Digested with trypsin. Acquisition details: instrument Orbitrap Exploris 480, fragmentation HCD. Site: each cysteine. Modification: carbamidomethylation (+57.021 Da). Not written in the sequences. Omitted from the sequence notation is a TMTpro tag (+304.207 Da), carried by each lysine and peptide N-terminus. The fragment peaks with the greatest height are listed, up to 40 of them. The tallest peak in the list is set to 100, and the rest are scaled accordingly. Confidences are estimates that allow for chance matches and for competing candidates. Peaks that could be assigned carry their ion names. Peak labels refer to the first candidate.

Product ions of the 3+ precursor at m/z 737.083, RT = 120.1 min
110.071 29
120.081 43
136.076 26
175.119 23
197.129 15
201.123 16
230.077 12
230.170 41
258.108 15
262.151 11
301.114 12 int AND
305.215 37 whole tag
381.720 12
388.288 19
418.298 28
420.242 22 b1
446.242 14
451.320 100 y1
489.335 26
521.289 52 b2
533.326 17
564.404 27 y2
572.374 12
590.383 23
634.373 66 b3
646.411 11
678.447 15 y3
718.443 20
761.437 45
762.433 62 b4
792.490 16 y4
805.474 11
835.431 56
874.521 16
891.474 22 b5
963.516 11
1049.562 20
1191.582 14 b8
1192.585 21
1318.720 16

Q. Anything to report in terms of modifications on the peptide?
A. No modification to report.

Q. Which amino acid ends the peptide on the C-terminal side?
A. That is lysine (K).

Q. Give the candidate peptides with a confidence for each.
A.
1. DTLQEANDILNNLK (confidence 99%)
Another precursor seems to contribute: LATQSNEITIPVTFESR, charge 3, m/z 737.40; its peaks: 175.119 (y1); 262.151 (y2); 489.335 (b2); 590.383 (b3); 718.443 (b4); 805.474 (b5); 835.431 (y7); 1049.562 (y9)